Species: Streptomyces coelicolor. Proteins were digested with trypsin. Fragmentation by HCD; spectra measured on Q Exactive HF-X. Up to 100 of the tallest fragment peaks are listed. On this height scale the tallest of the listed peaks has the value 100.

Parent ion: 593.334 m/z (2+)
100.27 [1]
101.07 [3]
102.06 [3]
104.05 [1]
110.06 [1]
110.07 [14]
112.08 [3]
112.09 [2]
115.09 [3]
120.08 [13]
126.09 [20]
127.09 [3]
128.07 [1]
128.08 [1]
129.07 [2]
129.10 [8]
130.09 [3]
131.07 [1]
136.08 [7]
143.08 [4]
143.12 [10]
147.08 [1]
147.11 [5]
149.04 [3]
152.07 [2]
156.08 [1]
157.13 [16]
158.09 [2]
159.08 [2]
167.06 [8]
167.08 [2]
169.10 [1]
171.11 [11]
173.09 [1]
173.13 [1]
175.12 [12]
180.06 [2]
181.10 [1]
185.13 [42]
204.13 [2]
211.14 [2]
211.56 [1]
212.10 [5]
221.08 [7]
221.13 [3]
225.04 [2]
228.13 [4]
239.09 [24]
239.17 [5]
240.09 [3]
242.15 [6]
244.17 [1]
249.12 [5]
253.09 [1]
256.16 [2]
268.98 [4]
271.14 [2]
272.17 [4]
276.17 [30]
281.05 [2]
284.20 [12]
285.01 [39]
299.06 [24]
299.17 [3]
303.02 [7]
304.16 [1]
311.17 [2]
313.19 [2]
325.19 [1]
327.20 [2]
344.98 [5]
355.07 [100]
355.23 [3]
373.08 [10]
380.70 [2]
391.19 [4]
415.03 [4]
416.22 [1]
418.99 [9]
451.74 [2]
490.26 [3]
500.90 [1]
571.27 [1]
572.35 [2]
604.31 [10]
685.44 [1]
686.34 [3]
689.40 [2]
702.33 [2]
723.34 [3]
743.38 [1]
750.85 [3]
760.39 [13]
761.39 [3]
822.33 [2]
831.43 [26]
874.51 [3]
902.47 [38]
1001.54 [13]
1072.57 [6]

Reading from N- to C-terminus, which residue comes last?
R, arginine.

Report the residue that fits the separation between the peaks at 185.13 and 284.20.
The two peaks differ by 99.07; this matches valine (V), residue mass 99.07.

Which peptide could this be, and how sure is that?
IAVAAK[Formyl]NVDTR
Reliability: highly likely
Next best: none

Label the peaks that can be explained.
175.12,y1 +R
276.17,y2 +T
391.19,y3 +D
490.26,y4 +V
604.31,y5 +N
760.39,y6 +K[Formyl]
380.70,y6^2+
831.43,y7 +A
416.22,y7^2+
902.47,y8 +A
451.74,y8^2+
1001.54,y9 +V
1072.57,y10 +A
185.13,b2 +IA
284.20,b3 +V
355.23,b4 +A
158.09,y1-NH3
157.13,a2
242.15,internal AVA
299.17,internal AAK[Formyl]
313.19,internal AVAA
112.09,imm(R-NH3)

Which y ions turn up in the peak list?
y1, y2, y3, y4, y5, y6, y7, y8, y9 and y10.